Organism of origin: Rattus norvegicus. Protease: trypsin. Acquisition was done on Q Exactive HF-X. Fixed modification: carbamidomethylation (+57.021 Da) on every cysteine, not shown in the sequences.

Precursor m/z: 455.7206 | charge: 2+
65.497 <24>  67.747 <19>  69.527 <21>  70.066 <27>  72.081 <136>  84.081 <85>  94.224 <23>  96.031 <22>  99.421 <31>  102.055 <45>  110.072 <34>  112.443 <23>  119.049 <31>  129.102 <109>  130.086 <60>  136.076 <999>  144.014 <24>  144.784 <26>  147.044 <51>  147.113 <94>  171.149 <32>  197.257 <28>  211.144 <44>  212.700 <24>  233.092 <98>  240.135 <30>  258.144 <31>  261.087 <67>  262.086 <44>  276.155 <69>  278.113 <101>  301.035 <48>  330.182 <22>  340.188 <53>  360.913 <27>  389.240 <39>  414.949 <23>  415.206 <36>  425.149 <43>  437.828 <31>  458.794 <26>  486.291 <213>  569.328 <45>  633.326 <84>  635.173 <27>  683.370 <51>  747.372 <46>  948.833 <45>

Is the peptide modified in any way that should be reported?
The answer is yes: oxidation on M3.

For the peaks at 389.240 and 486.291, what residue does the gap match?
Taking the difference yields 97.051, in agreement with proline (P), residue mass 97.053.

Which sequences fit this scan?
1. YNM(ox)PLEK (99%)

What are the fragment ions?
{"y1": 147.113, "y2": 276.155, "y3": 389.240, "y4": 486.291, "y5": 633.326, "y6": 747.372, "b2": 278.113, "b3": 425.149, "y1-H2O": 129.102, "y1-NH3": 130.086, "y2-H2O": 258.144, "y5-CH4SO": 569.328, "y6-CH4SO": 683.370, "b2-NH3": 261.087, "int(PL)": 211.144, "int(NM(ox))": 262.086, "int(PLE)": 340.188, "imm(P)": 70.066, "imm(K-NH3)": 84.081, "imm(E)": 102.055, "imm(Y)": 136.076}

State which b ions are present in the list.
b2 and b3.